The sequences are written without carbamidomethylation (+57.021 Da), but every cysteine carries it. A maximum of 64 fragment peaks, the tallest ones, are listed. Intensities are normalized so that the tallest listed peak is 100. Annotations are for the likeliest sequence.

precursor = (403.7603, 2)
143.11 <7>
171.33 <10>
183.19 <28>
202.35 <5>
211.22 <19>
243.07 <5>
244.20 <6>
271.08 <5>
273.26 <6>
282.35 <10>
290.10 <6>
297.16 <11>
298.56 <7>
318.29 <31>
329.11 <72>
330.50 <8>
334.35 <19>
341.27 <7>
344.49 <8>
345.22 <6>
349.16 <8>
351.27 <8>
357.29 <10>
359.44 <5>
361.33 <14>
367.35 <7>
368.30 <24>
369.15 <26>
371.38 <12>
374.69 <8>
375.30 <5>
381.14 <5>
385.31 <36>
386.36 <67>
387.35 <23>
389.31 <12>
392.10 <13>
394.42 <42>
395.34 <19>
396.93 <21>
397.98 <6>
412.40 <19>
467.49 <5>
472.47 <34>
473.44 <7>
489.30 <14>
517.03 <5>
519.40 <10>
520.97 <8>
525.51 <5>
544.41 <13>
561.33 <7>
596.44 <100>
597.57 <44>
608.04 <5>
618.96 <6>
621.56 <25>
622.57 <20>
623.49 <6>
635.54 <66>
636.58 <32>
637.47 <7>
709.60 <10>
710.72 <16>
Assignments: a2 183.19; b2 211.22; y2 244.20; b3 282.35; y3-H2O 297.16; a4 367.35; parent-H2O(2+) 394.42; y4 412.40; y5 525.51; y6 596.44; y6 13C 597.57; y7 709.60
Shortlist:
1) PLAIPAPK [0.95]
Molecular formula: C39H67N9O9 | Error: -0.2 ppm | Explained intensity: 27% | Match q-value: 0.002 | Protein match: Bet v I/Major latex protein domain-containing protein (SELMODRAFT_164509, D8QP06) | Organism: Selaginella moellendorffii | Observed mass: 805.506 Da | Peptide ends: one end was not made by the enzyme

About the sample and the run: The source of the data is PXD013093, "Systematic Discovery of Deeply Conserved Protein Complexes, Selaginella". The sample was sourced from Selaginella moellendorffii. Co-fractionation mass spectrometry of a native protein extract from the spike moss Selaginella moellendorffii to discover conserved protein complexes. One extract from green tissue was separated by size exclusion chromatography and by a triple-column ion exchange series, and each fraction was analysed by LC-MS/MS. Sample conditions: run type: fraction series; material: green tissue; extract: native protein extract, size exclusion chromatography; fraction: SEC fraction 30. Enzymatic digestion was performed using trypsin. Instrument for these spectra: Orbitrap Fusion Lumos. Fragment masses are of low resolution, good to about 0.5 m/z.